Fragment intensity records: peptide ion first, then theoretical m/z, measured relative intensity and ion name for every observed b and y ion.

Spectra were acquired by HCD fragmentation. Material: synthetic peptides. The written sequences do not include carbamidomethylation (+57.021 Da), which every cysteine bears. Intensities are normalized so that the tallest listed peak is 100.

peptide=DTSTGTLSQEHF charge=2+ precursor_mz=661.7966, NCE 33
166.086	10	y1
217.082	58	b2
303.145	73	y2
304.114	4	b3
432.188	29	y3
560.246	13	y4
647.278	99	y5
760.362	55	y6
861.410	44	y7
918.432	100	y8
1019.479	41	y9
1106.511	35	y10

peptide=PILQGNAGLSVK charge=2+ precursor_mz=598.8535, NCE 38
147.113	22	y1
211.144	100	b2
246.181	10	y2
324.228	16	b3
333.213	26	y3
446.297	9	y4
452.287	6	b4
503.319	20	y5
574.356	12	y6
623.351	2	b6
688.399	5	y7
694.388	2	b7
745.420	35	y8
751.410	2	b8
873.479	15	y9
951.526	3	b10
986.563	32	y10
1099.647	6	y11

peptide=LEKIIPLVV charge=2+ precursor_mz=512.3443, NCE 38
118.086	47	y1
217.155	96	y2
243.134	17	b2
330.239	6	y3
347.729	12	b6^2
371.229	40	b3
427.292	27	y4
484.313	100	b4
597.397	56	b5
694.450	78	b6
807.534	67	b7

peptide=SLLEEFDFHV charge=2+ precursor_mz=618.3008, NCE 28
201.123	82	b2
255.145	33	y2
314.207	21	b3
402.214	21	y3
517.241	15	y4
518.243	10	y8^2
664.309	35	y5
793.352	62	y6
922.394	100	y7
1035.478	85	y8

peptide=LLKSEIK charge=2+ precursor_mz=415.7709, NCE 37
147.113	89	y1
227.175	14	b2
260.197	65	y2
302.687	8	y5^2
355.270	4	b3
359.229	12	y6^2
389.239	20	y3
442.302	5	b4
476.271	100	y4
571.345	12	b5
604.366	86	y5
717.451	32	y6

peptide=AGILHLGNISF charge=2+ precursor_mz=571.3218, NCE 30
166.086	97	y1
242.150	8	b3
253.118	100	y2
388.724	7	b8^2
445.266	4	b9^2
488.782	17	b10^2
492.293	18	b5
605.377	19	b6
662.398	6	b7
776.441	87	b8
787.410	4	y7
889.525	66	b9
900.494	5	y8
976.557	21	b10

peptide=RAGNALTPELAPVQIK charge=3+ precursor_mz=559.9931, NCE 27
147.113	2	y1
235.627	2	b5^2
260.197	2	y2
292.169	5	b6^2
292.692	7	y5^2
328.211	2	y6^2
342.693	32	b7^2
388.255	3	y3
399.210	3	b4
455.741	3	b9^2
470.247	27	b5
497.800	100	y9^2
512.283	4	b10^2
547.801	2	b11^2
548.324	12	y10^2
583.331	35	b6
584.377	41	y5
655.414	23	y6
684.379	68	b7
768.498	20	y7
897.540	7	y8
910.474	10	b9
994.593	31	y9
1023.558	1	b10
1094.595	1	b11
1095.641	3	y10